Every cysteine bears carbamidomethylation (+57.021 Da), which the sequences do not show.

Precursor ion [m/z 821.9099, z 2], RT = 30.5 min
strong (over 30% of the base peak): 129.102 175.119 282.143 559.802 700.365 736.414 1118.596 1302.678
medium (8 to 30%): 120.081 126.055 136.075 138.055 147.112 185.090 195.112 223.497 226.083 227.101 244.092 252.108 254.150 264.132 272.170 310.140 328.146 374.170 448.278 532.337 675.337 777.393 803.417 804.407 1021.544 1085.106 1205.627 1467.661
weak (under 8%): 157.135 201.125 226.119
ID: ENPPSPPTSPAAPQPR
Estimated confidence: 0.99
PTMs: none
Chemical formula: C71H111N21O24
Share of listed intensity explained: 63%
Bonds covered: 8 of 15
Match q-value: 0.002
Source protein: Swi5-dependent recombination DNA repair protein 1 homolog (Sfr1, Q8BP27)
Neutral mass: 1641.805 Da
Peak annotations:
y1 175.119
int PS 185.090
int PP 195.112
b2-H2O 226.083
int PQ 226.119
b2 244.092
int PPS-H2O 264.132
y2 272.170
int PPS 282.143
y11^2+ 559.802
y14^2+ 700.365
y7 736.414
y10 1021.544
y11 1118.596
y12 1205.627
y13 1302.678

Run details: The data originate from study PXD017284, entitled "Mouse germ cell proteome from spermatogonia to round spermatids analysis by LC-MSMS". The sample derives from Mus musculus. Conditions of this sample: material: male germ cells; fraction: fraction 1. Digestion enzyme: trypsin. Spectra were recorded on Q Exactive HF using HCD fragmentation.